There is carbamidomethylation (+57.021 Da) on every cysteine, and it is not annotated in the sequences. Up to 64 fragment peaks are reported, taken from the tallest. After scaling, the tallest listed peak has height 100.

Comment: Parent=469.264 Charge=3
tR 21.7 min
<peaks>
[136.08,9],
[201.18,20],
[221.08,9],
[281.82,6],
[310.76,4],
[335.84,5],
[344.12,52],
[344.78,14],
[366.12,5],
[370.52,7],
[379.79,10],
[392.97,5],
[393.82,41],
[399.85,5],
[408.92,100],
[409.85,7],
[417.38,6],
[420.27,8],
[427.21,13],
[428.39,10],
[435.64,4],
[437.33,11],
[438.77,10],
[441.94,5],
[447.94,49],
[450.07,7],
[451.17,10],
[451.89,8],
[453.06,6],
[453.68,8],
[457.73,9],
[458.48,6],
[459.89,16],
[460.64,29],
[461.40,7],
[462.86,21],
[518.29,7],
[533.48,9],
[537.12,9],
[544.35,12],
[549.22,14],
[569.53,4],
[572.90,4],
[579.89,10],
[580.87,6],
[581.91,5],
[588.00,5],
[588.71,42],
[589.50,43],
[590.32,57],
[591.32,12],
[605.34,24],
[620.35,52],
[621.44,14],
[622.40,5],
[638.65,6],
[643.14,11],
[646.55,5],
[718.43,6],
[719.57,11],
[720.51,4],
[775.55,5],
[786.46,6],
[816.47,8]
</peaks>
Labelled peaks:
* 136.08 = Y immonium
* 310.76 = y6^2
* 344.12 = b6^2
* 393.82 = b7^2
* 408.92 = y8^2
* 420.27 = y4
* 427.21 = b4
* 437.33 = b8^2
* 533.48 = y5
* 537.12 = b10^2
* 590.32 = b5
* 591.32 = b5 M+1
* 620.35 = y6
* 621.44 = y6 M+1
* 719.57 = y7
* 720.51 = y7 M+1
* 786.46 = b7
* 816.47 = y8
Rank 1: RGVNYPVSLSVSK
ID confidence: firm, 99%
Other candidates: none
Formula: C62H104N18O19 | Monoisotopic mass: 1404.7725 Da | Bond coverage: 7 of 12

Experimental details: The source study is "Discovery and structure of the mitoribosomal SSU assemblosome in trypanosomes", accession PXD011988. Sampled organism(s): Trypanosoma brucei brucei TREU927. Affinity-purified small subunit assembly intermediate of the Trypanosoma brucei mitochondrial ribosome was analysed by LC-MS/MS to inventory mitoribosomal proteins and maturation factors. The inventory supported a cryo-EM structure. No comparison groups are designed. The sample: strain: TREU927; material: affinity-purified mitoribosomal small subunit assembly intermediate. Protease for the digest: trypsin. Instrument for these spectra: LTQ Orbitrap Elite. Fragments were measured at unit resolution, so match them within 0.5 m/z.